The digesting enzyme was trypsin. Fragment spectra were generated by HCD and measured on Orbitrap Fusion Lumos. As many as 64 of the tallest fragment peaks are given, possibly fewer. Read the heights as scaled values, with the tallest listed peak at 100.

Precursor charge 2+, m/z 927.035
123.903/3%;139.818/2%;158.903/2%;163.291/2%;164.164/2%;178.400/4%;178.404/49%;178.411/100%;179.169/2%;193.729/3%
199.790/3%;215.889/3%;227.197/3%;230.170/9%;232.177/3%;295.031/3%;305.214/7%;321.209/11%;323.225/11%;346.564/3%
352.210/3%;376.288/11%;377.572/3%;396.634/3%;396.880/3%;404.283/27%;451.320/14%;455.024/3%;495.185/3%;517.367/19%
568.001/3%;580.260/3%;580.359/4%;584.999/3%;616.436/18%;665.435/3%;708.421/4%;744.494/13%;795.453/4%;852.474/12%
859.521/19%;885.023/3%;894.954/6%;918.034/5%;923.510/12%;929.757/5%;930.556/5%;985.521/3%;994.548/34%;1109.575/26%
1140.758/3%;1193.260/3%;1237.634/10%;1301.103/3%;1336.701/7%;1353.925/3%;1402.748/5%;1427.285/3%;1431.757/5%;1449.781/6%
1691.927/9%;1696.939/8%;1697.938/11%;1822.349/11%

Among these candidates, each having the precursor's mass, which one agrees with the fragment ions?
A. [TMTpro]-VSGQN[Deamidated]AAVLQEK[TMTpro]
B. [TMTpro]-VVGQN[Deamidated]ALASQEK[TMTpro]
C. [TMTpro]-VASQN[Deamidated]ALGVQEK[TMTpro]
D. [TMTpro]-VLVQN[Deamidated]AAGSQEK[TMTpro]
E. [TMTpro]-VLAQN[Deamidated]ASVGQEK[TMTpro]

Chosen: D ([TMTpro]-VLVQN[Deamidated]AAGSQEK[TMTpro]). Matched b and y ions: 6 for A, 7 for B, 6 for C, 18 for D and 8 for E.

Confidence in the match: 99%
Peak labels:
mz,ion
451.320,y1
580.359,y2
708.421,y3
795.453,y4
852.474,y5
923.510,y6
994.548,y7
1109.575,y8
1237.634,y9
1336.701,y10
1449.781,y11
404.283,b1
517.367,b2
616.436,b3
744.494,b4
859.521,b5
930.556,b6
1402.748,b11
376.288,a1
918.034,p-H2O 2+
305.214,cleaved tag